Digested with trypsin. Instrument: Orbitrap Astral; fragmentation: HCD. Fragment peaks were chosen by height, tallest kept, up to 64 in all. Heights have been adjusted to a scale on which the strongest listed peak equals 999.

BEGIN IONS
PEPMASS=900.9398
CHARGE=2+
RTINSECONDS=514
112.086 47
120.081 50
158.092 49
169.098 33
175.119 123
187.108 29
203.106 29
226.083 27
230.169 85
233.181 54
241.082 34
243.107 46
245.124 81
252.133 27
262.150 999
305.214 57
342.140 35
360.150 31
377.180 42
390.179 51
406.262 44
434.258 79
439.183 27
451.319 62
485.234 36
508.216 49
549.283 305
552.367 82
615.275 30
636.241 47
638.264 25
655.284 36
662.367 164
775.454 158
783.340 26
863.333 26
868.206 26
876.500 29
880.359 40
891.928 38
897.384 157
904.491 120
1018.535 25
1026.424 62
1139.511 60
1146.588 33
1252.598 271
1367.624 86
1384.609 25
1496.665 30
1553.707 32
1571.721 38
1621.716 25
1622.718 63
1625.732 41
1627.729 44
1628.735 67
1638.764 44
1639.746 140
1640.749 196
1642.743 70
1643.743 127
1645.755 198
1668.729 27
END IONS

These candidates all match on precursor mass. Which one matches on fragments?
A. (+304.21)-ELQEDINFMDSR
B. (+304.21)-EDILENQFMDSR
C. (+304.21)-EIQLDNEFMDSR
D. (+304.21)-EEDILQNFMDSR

Answer: B

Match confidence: 0.99
Peak labels: 262.150 = y2, 549.283 = b2, 1252.598 = y10, 662.367 = b3, 775.454 = b4, 897.384 = y7, 175.119 = y1, 904.491 = b5, 1367.624 = y11, 245.124 = y2-NH3, 434.258 = b1, 1026.424 = y8, 1139.511 = y9, 305.214 = tag ion, 390.179 = internal-NQF, 120.081 = imm(F), 158.092 = y1-NH3, 508.216 = y4, 112.086 = imm(R-NH3), 243.107 = internal-NQ, 406.262 = a1, 377.180 = y3, 880.359 = y7-NH3, 891.928 = p-H2O^2, 655.284 = y5, 485.234 = internal-LENQ, 1146.588 = b7, 360.150 = y3-NH3, 876.500 = a5, 783.340 = y6, 1018.535 = b6, 638.264 = y5-NH3